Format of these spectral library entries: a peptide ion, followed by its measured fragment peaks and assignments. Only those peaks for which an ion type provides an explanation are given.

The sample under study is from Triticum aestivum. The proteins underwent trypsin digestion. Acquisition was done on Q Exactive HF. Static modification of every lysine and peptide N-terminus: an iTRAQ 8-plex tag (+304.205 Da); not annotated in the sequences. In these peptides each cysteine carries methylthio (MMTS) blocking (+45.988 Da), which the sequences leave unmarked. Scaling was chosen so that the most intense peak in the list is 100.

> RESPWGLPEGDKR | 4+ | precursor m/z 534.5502
{112.087, 12} [R-NH3 immonium]
{158.092, 12} [y1-NH3+]
{175.118, 50} [y1+]
{304.211, 100} [y2++]
{305.209, 31} [tag ion]
{339.196, 12} [b3++]
{399.149, 22} [internal-PEGD]
{461.307, 13} [b1+]
{503.284, 31} [y6++]
{509.272, 38} [b6++]
{565.814, 14} [b7++]
{607.409, 14} [y2+]
{660.357, 14} [b3-NH3+]
{681.380, 16} [y9++]
{764.884, 11} [b11++]
{765.386, 14} [b11++ isotope]
{1005.555, 11} [y6+]
{1017.537, 20} [b6+]
{1102.617, 17} [a7+]
{1130.613, 13} [b7+]
Confidence in the match: very strong, 99%

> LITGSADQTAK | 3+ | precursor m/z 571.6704
{101.071, 11} [Q immonium]
{305.209, 36} [tag ion]
{390.298, 9} [a1+]
{418.293, 100} [b1+]
{451.314, 77} [y1+]
{522.352, 50} [y2+]
{531.376, 59} [b2+]
{623.399, 28} [y3+]
{632.424, 14} [b3+]
{689.447, 17} [b4+]
{776.478, 15} [b5+]
{847.517, 13} [b6+]
{962.543, 17} [b7+]
Confidence in the match: very strong, 99%

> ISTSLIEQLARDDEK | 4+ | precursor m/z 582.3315
{390.298, 15} [a1+]
{418.292, 100} [b1+]
{451.314, 58} [y1+]
{487.315, 20} [b2-H2O+]
{505.322, 34} [b2+]
{519.278, 41} [y6++]
{575.820, 18} [y7++]
{580.356, 23} [y2+]
{588.362, 22} [b3-H2O+]
{606.373, 15} [b3+]
{639.849, 46} [y8++]
{675.394, 72} [b4-H2O+]
{693.403, 73} [b4+]
{695.859, 22} [y9-NH3++]
{704.368, 65} [y9++]
{704.872, 71} [y9++ isotope]
{760.911, 53} [y10++]
{788.478, 32} [b5-H2O+]
{806.488, 70} [b5+]
{860.965, 15} [y12++]
Confidence in the match: very strong, 99%